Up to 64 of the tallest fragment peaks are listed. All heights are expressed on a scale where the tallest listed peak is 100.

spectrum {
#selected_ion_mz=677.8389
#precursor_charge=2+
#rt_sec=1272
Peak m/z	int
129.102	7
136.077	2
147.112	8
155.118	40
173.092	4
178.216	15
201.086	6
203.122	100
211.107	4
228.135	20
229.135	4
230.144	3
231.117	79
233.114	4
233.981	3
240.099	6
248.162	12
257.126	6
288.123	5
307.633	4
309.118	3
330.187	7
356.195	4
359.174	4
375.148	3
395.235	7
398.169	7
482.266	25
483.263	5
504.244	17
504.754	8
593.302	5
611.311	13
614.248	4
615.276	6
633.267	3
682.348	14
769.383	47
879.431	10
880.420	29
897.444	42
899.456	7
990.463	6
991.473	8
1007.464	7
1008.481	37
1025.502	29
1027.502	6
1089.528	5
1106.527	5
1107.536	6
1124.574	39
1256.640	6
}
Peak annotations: 147.11 is y1 +K | 248.16 is y2 +T | 395.24 is y3 +F | 482.27 is y4 +S | 611.31 is y5 +E | 682.35 is y6 +A | 769.38 is y7 +S | 897.44 is y8 +Q | 1025.50 is y9 +Q | 1124.57 is y10 +V | 231.12 is b2 +VM | 330.19 is b3 +V | 1107.54 is b10 | 129.10 is y1-H2O | 593.30 is y5-H2O | 879.43 is y8-H2O | 880.42 is y8-NH3 | 1008.48 is y9-NH3 | 504.24 is y9-H2O++ | 1089.53 is b10-H2O | 203.12 is a2 | 257.13 is int. QQ | 288.12 is int. SAE | 356.20 is int. VQQ
Assignment: VMVQQSAESFTK
Probability: 99%
Not ruled out: none in contention
Modified residues: none | Molecular formula: C58H95N15O20S | Calculated monoisotopic mass: 1353.6599 Da | Precursor error: +2.5 ppm | Protein: Uncharacterized protein (I4F81_002438, A0ACC3BPD0) | Measured neutral mass: 1353.663 Da | Residues the ladder does not order: V1-M2

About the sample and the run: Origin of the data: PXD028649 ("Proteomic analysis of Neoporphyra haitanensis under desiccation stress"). The sample originates from Pyropia haitanensis. The sample: material: thalli; treatment: hydrated (control). Proteins were subjected to digestion with trypsin. The fragmentation method was HCD, and the measurements were made on Orbitrap Fusion Lumos.